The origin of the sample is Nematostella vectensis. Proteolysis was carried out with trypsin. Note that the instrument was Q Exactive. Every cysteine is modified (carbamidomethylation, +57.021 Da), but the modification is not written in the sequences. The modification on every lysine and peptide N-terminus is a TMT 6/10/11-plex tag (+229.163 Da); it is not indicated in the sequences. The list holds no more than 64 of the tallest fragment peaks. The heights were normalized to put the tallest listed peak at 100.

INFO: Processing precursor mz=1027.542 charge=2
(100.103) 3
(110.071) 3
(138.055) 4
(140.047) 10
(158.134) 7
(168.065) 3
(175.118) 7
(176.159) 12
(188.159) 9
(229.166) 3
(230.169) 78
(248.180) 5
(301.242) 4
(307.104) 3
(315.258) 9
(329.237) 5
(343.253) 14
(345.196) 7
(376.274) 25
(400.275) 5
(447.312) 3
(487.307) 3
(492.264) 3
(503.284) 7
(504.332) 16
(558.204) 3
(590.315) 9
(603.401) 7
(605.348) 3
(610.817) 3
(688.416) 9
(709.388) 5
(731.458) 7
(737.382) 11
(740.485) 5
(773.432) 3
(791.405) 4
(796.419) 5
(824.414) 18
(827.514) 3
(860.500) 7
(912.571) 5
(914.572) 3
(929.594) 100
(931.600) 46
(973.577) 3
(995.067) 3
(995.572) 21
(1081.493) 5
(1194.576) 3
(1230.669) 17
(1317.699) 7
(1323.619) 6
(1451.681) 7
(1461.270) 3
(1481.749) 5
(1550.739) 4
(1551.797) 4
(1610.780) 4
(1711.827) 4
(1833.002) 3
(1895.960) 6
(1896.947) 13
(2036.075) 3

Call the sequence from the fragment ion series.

The precursor, m/z 1027.542 with charge state 2+, has neutral mass 2053.069 Da.

y ions read from the C-terminal end; the starting point is water plus a proton (19.018):
y1 376.274: +357.256 = K(+229.16)
y2 504.332: +128.058 = Q
y3 603.401: +99.069 = V
y4 731.458: +128.057 = Q
y5 860.500: +129.042 = E
y6 973.577: +113.077 = L/I
y8 1230.669: +257.092 = possibly C(+57.02) + P, or E + Q
y9 1317.699: +87.030 = S
y11 1551.797: +234.098 = possibly A + Y, or F + S, or H + P
y12 1711.827: +160.030 = C(+57.02)
Going from the last y ion to the whole peptide (MH+): 342.25 = L/I with the terminal +229.16

From a start of one proton (1.007), the b ions read from the N-terminal end:
b1 343.253: +342.246 = L/I with the terminal +229.16
b2 503.284: +160.031 = C(+57.02)
b3 590.315: +87.031 = S
b4 737.382: +147.067 = F
b5 824.414: +87.032 = S
b7 1081.493: +257.079 = possibly C(+57.02) + P
b8 1194.576: +113.083 = L/I
b9 1323.619: +129.043 = E
b10 1451.681: +128.062 = Q
b11 1550.739: +99.058 = V
Subtract the last b ion from the whole peptide (MH+, less water): 485.33 = possibly K(+229.16) + Q

Combined: LCSFS[257.079 Da]LEQVQK. These steps give only the mass of each gap. L stands for leucine or isoleucine, which have the same mass.

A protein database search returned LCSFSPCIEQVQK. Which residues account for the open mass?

257.079: PC[Carbamidomethyl], 257.083 by calculation
Total: 2053.074 Da calculated, 2053.069 Da from the precursor.

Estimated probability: 99%
Explained peaks: 230.169 = cleaved tag; 315.258 = a1; 343.253 = b1; 376.274 = y1; 503.284 = b2; 504.332 = y2; 590.315 = b3; 603.401 = y3; 709.388 = a4; 731.458 = y4; 737.382 = b4; 796.419 = a5; 824.414 = b5; 860.500 = y5; 973.577 = y6; 1081.493 = b7; 1194.576 = b8; 1230.669 = y8; 1317.699 = y9; 1323.619 = b9; 1451.681 = b10; 1550.739 = b11; 1551.797 = y11; 1711.827 = y12